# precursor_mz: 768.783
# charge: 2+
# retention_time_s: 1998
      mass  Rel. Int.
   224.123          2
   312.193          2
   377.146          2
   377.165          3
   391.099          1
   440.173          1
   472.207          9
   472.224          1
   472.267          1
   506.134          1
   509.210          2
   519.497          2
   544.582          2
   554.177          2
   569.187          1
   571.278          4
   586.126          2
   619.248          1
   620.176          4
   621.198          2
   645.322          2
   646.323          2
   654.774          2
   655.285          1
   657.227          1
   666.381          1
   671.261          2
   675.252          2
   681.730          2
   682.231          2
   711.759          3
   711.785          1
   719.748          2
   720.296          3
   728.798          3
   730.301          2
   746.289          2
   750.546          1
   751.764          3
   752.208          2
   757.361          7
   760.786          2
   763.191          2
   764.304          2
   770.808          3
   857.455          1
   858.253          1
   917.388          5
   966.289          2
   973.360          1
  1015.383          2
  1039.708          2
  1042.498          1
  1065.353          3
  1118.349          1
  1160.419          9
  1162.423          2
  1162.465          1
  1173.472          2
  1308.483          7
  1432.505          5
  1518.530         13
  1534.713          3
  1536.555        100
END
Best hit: NDFY[Phospho]C[Carbamidomethyl]WVC[Carbamidomethyl]HR, near certain, 99%
Monoisotopic mass: 1535.5476 Da
Matched intensity: 58%
Bonds covered: 7 of 9
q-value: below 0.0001
Protein match: MYND-type zinc finger-containing chromatin reader ZMYND8 (ZMYND8, Q9ULU4)
Order not shown by the fragments: D2-F3, C8-H9
Annotation: b3 377.146, y3 472.207, y4 571.278, b4 620.176, b9²⁺ 681.730, b9²⁺+i 682.231, y9²⁺ 711.759, y5 757.361, y6 917.388, b6 966.289, b7 1065.353, y7 1160.419, precursor 1536.555

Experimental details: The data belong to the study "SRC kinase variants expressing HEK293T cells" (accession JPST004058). The sample was sourced from Homo sapiens. Sample details: strain: HEK293T; material: cell lysate; extract: TiO2 phosphopeptide enrichment. The enzyme used for digestion was trypsin.